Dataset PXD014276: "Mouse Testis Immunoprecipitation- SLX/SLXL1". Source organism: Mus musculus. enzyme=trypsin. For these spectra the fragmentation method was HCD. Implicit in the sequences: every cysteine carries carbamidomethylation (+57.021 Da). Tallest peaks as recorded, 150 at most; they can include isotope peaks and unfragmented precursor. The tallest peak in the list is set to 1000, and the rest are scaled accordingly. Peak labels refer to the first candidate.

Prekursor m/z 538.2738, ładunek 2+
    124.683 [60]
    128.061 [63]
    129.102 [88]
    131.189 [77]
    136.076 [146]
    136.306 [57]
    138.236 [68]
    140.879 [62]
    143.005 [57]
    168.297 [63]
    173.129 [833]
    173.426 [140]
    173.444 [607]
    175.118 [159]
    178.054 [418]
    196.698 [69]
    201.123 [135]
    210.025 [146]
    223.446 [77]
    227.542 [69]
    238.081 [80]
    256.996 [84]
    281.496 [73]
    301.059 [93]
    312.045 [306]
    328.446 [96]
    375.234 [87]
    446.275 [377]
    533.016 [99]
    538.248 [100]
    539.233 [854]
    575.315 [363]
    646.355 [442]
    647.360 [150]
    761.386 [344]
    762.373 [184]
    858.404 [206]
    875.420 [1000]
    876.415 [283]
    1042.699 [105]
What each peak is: 875.420 = y8 | 173.129 = a2 | 646.355 = y6 | 446.275 = y4 | 575.315 = y5 | 761.386 = y7 | 858.404 = y8-NH3 | 175.118 = y1 | 647.360 = y6 iso1 | 201.123 = b2 | 375.234 = y3
Proposed peptides:
1. SLNDAEASLR, probability 0.99
Modified residues: none
Molecular formula: C43H74N14O18
Theoretical neutral mass: 1074.5306 Da
Mass error: +2.3 ppm
Intensity explained: 47%
Bonds covered: 7 of 9
Protein: Outer dynein arm-docking complex subunit 4 (Odad4, Q9D4B2)
Species: Mus musculus
Precursor neutral mass: 1074.533 Da